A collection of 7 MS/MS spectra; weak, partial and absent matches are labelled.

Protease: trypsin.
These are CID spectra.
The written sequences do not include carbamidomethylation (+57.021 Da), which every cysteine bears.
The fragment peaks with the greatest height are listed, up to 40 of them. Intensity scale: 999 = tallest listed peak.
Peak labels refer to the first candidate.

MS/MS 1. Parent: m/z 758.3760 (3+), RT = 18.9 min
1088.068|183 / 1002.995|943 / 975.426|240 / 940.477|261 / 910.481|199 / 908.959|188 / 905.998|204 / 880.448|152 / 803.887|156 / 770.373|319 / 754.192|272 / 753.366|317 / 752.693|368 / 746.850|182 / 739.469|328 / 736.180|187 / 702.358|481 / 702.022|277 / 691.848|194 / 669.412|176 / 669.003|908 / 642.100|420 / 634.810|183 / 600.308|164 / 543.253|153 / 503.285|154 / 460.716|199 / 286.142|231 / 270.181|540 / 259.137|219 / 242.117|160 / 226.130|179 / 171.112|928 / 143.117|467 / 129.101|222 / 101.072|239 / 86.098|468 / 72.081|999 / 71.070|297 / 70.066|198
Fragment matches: -
Peptide call: none found

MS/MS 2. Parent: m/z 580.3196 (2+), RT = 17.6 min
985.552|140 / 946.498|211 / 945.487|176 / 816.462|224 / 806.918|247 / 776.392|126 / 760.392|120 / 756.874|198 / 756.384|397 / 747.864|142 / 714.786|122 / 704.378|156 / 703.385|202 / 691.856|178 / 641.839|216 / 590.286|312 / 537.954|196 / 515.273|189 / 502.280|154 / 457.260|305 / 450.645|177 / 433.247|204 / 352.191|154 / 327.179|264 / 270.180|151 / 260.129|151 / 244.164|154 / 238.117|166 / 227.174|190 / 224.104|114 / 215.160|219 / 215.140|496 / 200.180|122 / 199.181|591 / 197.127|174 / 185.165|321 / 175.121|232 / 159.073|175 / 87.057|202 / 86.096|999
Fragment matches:
- 175.121: y1
- 590.286: y5
- 703.385: y6
- 352.191: y6++
- 816.462: y7
- 945.487: y8
- 215.140: b2
- 457.260: b4
- 515.273: y9-NH3++
- 197.127: b2-H2O
- 86.096: imm. L/I
- 87.057: imm. N
- 946.498: y8 isotope
Peptide call: LTELLN(+0.98)SNVR
Match probability: 60%
Runners-up: LTELLNSN(+0.98)VR (confidence 30%)
Localization is not certain.

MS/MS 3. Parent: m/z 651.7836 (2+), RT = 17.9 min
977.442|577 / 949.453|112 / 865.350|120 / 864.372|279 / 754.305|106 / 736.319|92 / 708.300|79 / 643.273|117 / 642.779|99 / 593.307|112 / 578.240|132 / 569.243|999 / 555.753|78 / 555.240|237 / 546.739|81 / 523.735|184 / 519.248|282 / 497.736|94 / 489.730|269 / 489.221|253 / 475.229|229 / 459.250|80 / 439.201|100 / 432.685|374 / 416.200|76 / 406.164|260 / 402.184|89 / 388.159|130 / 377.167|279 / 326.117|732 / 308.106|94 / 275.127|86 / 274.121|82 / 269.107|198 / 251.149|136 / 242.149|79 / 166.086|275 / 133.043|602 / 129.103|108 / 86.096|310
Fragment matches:
- 166.086: y1
- 326.117: y2
- 439.201: y3
- 269.107: b2
- 406.164: b3
- 519.248: b4
- 864.372: b7
- 432.685: b7++
- 977.442: b8
- 489.221: b8++
- 569.243: b9++
- 308.106: y2-H2O
- 388.159: b3-H2O
- 949.453: a8
- 642.779: precursor-H2O++
- 643.273: precursor-NH3++
- 242.149: internal QL
- 251.149: internal HI
- 274.121: internal LC
- 275.127: internal HH
- 402.184: internal CQL
- 86.096: imm. L/I
- 133.043: imm. C(cam)
Peptide call: MHHIGCQLCF
Match probability: 99%

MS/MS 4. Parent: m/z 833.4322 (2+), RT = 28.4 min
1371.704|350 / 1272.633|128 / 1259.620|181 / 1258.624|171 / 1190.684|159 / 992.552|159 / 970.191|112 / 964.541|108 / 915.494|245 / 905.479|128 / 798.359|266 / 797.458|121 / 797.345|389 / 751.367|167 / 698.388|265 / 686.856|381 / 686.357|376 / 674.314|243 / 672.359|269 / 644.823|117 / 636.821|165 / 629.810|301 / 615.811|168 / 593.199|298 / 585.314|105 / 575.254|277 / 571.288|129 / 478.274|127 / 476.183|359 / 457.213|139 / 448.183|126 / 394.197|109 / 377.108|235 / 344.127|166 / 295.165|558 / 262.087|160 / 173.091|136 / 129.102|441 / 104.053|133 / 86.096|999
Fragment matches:
- 295.165: y2
- 751.367: y6
- 992.552: y8
- 1190.684: y10
- 262.087: b2
- 377.108: b3
- 476.183: b4
- 575.254: b5
- 674.314: b6
- 915.494: b8
- 1258.624: b11
- 629.810: b11++
- 1371.704: b12
- 686.357: b12++
- 344.127: internal PDM
- 457.213: internal LPDM
- 86.096: imm. L/I
- 104.053: imm. M
- 686.856: b12++ isotope
- 1259.620: b11 isotope
Peptide call: TCDVVVKLPDMILY
Match probability: 99%

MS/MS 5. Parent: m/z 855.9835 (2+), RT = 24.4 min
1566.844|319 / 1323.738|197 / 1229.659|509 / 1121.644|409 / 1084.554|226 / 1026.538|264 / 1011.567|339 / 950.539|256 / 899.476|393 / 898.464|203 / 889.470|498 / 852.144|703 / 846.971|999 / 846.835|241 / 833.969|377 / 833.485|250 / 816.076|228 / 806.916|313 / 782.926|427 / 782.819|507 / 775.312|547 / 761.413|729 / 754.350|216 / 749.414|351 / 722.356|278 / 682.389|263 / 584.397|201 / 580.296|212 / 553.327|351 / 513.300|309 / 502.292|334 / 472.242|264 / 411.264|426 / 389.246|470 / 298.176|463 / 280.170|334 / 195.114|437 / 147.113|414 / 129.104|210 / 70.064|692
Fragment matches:
- 147.113: y1
- 389.246: y3
- 761.413: y7
- 898.464: y8
- 1011.567: y9
- 1229.659: y11
- 298.176: b3
- 411.264: b4
- 553.327: b6
- 950.539: b9
- 782.926: b15++
- 280.170: b3-H2O
- 682.389: b7-H2O
- 846.971: precursor-H2O++
- 70.064: imm. P
Peptide call: TPVLAAFLHGISN(+0.98)NKK
Match probability: 95%

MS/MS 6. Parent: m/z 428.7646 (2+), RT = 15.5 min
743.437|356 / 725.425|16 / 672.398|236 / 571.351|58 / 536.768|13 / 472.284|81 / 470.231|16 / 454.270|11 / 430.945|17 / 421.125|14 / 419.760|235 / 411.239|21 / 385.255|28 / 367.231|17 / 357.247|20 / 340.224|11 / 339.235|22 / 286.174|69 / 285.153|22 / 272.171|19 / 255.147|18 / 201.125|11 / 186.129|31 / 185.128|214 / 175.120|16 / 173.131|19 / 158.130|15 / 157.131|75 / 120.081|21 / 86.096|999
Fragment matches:
- 175.120: y1
- 272.171: y2
- 385.255: y3
- 743.437: y7
- 472.284: b5
- 255.147: y2-NH3
- 725.425: y7-H2O
- 367.231: b4-H2O
- 454.270: b5-H2O
- 419.760: precursor-H2O++
- 201.125: internal TV
- 86.096: imm. L/I
Peptide call: LTVASLPR
Match probability: 25%
Runners-up: none of these (confidence 75%)

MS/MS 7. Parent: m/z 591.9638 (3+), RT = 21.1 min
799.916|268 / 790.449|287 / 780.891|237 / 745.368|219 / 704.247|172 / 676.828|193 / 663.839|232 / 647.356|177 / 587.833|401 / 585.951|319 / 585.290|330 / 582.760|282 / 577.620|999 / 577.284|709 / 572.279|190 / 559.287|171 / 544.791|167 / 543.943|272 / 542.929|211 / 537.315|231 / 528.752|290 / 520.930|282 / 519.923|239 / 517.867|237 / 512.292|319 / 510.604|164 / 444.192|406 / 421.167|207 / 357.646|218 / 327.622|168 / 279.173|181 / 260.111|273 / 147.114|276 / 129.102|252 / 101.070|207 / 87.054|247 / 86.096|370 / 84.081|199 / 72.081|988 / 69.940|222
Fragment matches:
- 147.114: y1
- 790.449: y7
- 129.102: y1-H2O
- 585.951: precursor-NH3+++
- 72.081: imm. V
- 84.081: imm. K-NH3
- 86.096: imm. L/I
- 87.054: imm. N
Peptide call: TPGPCAYHVVNPGIYK picked at isotope +1
Match probability: 45%
Runners-up: none of these (confidence 55%)